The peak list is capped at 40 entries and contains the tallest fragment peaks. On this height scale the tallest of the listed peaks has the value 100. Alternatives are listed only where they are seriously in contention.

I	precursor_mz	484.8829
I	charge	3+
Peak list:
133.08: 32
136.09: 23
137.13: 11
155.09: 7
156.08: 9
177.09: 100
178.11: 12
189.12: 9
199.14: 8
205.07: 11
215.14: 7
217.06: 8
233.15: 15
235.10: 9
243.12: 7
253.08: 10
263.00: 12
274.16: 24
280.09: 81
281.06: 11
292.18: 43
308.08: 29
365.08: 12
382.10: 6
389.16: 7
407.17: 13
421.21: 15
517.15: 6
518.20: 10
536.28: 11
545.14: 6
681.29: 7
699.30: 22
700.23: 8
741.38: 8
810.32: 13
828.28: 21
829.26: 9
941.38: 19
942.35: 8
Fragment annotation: y1 +K[+8.0142] 155.09, y2 +H 292.18, y3 +D 407.17, y4 +E 536.28, y5 +Y 699.30, y6 +E 828.28, y7 +L 941.38, y8(2+) +F 545.14, b2 +GF 205.07, b3 +C[+57.0215] 365.08, y2-18 274.16, y3-18 389.16, y4-18 518.20, y5-18 681.29, y6-18 810.32, a2 177.09, imm. Y 136.09, y5 isotope 700.23, y6 isotope 829.26, y7 isotope 942.35
Best hit: GFC[+57.0215]FLEYEDHK[+8.0142]
Match confidence: very high, 99%
Matched intensity: 55%
Bonds covered: 9 of 10

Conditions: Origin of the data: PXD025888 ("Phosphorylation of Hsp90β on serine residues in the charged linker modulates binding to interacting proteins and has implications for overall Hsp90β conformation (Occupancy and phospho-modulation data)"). The sample was prepared from Homo sapiens. Instrument for these spectra: Orbitrap Fusion. The fragment scans are low resolution (about ±0.5 m/z).